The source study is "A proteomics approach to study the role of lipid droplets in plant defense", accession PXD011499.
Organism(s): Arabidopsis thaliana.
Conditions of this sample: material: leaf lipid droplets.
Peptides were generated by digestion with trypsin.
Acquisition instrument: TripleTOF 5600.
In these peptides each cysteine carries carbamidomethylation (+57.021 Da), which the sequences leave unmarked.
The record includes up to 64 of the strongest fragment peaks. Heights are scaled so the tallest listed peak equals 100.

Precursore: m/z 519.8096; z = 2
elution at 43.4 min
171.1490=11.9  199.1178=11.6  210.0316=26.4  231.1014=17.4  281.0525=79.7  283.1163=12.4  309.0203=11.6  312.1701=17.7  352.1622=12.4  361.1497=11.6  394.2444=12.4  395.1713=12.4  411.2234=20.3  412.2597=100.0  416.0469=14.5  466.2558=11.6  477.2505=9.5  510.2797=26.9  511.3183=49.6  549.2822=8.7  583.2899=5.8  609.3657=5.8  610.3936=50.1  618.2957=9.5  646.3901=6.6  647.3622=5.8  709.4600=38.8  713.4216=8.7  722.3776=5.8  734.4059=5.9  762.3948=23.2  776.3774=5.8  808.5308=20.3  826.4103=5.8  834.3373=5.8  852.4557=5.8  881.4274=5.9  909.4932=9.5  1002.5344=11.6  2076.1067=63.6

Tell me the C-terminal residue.
Lysine, i.e. K.

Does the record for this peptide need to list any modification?
No, there is none to report.

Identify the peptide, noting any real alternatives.
1. ETVVVVPPAK (prob. 99%)

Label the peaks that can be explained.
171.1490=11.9 [?]  199.1178=11.6 [?]  210.0316=26.4 [?]  231.1014=17.4 [b2]  281.0525=79.7 [?]  283.1163=12.4 [?]  309.0203=11.6 [?]  312.1701=17.7 [?]  352.1622=12.4 [?]  361.1497=11.6 [?]  394.2444=12.4 [y4-H2O]  395.1713=12.4 [?]  411.2234=20.3 [b4-H2O]  412.2597=100.0 [y4]  416.0469=14.5 [?]  466.2558=11.6 [?]  477.2505=9.5 [?]  510.2797=26.9 [?]  511.3183=49.6 [y5]  549.2822=8.7 [?]  583.2899=5.8 [?]  609.3657=5.8 [b6-H2O]  610.3936=50.1 [y6]  618.2957=9.5 [?]  646.3901=6.6 [?]  647.3622=5.8 [?]  709.4600=38.8 [y7]  713.4216=8.7 [?]  722.3776=5.8 [?]  734.4059=5.9 [?]  762.3948=23.2 [?]  776.3774=5.8 [?]  808.5308=20.3 [y8]  826.4103=5.8 [?]  834.3373=5.8 [?]  852.4557=5.8 [?]  881.4274=5.9 [?]  909.4932=9.5 [?]  1002.5344=11.6 [?]  2076.1067=63.6 [?]

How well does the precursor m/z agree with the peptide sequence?
Calc. m/z 519.8133, error -7.2 ppm.

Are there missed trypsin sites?
No.

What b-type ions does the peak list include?
b2.

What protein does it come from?
Probable inactive receptor kinase At3g02880 (At3g02880, Q9M8T0), residues 306 to 315; the same sequence is also encoded elsewhere (other genes: 1).